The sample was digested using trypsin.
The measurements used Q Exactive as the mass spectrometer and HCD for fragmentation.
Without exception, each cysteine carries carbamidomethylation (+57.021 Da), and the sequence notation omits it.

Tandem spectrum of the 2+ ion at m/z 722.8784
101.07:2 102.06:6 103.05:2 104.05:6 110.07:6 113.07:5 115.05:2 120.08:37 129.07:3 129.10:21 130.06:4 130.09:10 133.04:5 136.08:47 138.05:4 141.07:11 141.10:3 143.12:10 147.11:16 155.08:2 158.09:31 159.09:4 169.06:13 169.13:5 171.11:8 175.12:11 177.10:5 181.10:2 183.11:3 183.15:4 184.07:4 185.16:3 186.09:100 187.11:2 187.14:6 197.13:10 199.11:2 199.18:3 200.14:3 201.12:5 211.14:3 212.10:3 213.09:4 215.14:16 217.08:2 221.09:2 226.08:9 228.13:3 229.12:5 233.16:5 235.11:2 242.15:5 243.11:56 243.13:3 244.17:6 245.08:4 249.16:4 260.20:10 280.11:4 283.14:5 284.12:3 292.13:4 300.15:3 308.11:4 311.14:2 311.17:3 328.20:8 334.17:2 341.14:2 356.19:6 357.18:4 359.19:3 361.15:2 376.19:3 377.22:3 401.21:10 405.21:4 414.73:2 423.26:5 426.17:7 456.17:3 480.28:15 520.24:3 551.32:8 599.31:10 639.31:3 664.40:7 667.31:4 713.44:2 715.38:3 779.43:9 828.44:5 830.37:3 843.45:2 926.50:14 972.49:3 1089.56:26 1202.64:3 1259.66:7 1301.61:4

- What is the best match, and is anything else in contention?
  1. NAGIYFDLAGYIK - secure

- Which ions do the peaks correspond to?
  b2: 186.09
b3: 243.11
imm. Y: 136.08
imm. F: 120.08
a2: 158.09
y9: 1089.56
y1-H2O: 129.10
y1: 147.11
y4: 480.28
y8: 926.50
b2-NH3: 169.06
internal-GI-CO: 143.12
y2: 260.20
y1-NH3: 130.09
y7: 779.43
b3-NH3: 226.08
internal-GI: 171.11
y5: 551.32
a4: 328.20
y6: 664.40
internal-YFD: 426.17
y11: 1259.66
b4: 356.19
internal-DL-CO: 201.12
internal-YF-CO: 283.14
internal-AGI: 242.15
internal-DL: 229.12
y3: 423.26
internal-AGY: 292.13
internal-AGIY: 405.21
internal-DLAG: 357.18
internal-AG: 129.07
internal-DLA: 300.15
internal-FDL: 376.19
y10: 1202.64
internal-AG-CO: 101.07
internal-YF: 311.14
internal-GY: 221.09
internal-GIY: 334.17